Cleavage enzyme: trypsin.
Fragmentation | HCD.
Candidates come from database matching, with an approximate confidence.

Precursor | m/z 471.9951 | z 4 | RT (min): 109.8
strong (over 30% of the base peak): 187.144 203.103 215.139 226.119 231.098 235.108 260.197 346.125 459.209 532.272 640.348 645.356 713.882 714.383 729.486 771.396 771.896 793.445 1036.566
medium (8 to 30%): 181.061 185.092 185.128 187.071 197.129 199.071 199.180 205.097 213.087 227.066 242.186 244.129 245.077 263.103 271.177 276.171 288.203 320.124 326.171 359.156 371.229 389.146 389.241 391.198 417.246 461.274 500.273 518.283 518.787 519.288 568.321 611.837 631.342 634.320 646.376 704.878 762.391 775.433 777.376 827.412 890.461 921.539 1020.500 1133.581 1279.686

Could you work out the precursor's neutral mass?
The calculation (m/z − 1.00728) × 4 returns 1883.951 Da.

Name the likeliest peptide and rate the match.
1. ITEDFGSVDKFKEELK (high)

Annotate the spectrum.
- 260.197: y2
- 389.241: y3
- 518.283: y4
- 646.376: y5
- 793.445: y6
- 921.539: y7
- 461.274: y7++
- 1036.566: y8
- 518.787: y8++
- 568.321: y9++
- 611.837: y10++
- 1279.686: y11
- 640.348: y11++
- 713.882: y12++
- 771.396: y13++
- 215.139: b2
- 459.209: b4
- 242.186: y2-H2O
- 371.229: y3-H2O
- 500.273: y4-H2O
- 775.433: y6-H2O
- 631.342: y11-H2O++
- 704.878: y12-H2O++
- 762.391: y13-H2O++
- 197.129: b2-H2O
- 326.171: b3-H2O
- 187.144: a2
- 203.103: TE-CO internal
- 205.097: FG internal
- 213.087: TE-H2O internal
- 227.066: ED-H2O internal
- 231.098: TE internal
- 235.108: DF-CO internal
- 244.129: DK internal
- 245.077: ED internal
- 263.103: DF internal
- 276.171: KF internal
- 320.124: DFG internal
- 346.125: TED internal
- 359.156: GSVD internal
- 391.198: DKF internal
- 519.288: y8++ M+1
- 714.383: y12++ M+1
- 771.896: y13++ M+1

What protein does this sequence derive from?
Superoxide dismutase (sodB, Q8KD44), residues 102 to 117.

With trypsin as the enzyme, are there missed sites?
2, after K10 and K12.

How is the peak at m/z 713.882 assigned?
The m/z 713.882 peak is y12++, meaning the last 12 residues (FGSVDKFKEELK), charge 2+.